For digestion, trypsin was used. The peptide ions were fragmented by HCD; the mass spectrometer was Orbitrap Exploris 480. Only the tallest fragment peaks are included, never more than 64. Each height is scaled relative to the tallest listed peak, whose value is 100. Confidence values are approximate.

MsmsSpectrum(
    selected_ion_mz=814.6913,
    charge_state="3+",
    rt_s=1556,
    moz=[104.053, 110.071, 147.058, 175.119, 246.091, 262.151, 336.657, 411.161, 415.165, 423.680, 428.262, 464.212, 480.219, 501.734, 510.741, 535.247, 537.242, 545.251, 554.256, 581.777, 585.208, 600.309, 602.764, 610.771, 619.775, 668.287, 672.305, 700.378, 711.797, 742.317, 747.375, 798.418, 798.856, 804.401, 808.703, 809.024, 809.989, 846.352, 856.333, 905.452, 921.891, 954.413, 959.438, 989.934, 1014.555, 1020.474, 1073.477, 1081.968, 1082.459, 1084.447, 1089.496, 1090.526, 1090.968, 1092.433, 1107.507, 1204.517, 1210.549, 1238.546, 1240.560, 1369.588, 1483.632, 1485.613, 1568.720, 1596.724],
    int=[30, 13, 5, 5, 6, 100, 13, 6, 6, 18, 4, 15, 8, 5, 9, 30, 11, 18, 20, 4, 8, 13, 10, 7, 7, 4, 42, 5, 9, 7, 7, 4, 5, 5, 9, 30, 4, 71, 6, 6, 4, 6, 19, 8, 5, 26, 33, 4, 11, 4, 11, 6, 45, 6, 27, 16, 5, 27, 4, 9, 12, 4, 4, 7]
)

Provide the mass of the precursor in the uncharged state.
The calculation (m/z − 1.00728) × 3 returns 2441.052 Da.

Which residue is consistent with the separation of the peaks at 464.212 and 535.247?
With a residue mass of 71.037, alanine (A) matches the gap of 71.035.

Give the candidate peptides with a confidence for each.
GTIRGDFGTDSMMNIC[Propionamide]HASDSR - 90%

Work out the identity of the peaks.
imm. M (104.053), imm. H (110.071), y1+ (175.119), MN internal (246.091), y2+ (262.151), y6++ (336.657), HASD internal (411.161), y7-NH3++ (415.165), y7++ (423.680), b4+ (428.262), y4+ (464.212), y8++ (480.219), b10-H2O++ (501.734), b10++ (510.741), y5+ (535.247), y9++ (537.242), b11-H2O++ (545.251), b11++ (554.256), b6+ (600.309), y10++ (602.764), b12-H2O++ (610.771), b12++ (619.775), y11++ (668.287), y6+ (672.305), y12++ (711.797), b14++ (742.317), b7+ (747.375), b15++ (798.856), b8+ (804.401), precursor-NH3+++ (809.024), y7+ (846.352), b9+ (905.452), b17++ (954.413), y8+ (959.438), b18++ (989.934), b10+ (1020.474), y9+ (1073.477), b11-H2O+ (1089.496), b20++ (1090.968), b11+ (1107.507), y10+ (1204.517), a12+ (1210.549), b12+ (1238.546), b13+ (1369.588), b14+ (1483.632), a15+ (1568.720), b15+ (1596.724)

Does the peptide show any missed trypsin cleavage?
1, located after R4.

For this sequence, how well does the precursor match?
The error is -0.1 ppm relative to the theoretical m/z of 814.6913.

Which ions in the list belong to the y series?
y1, y2, y4, y5, y6, y7, y8, y9, y10, y11 and y12.

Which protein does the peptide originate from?
nucleoside-diphosphate kinase (Amuc_1580, B2ULL3), residues 109 to 130.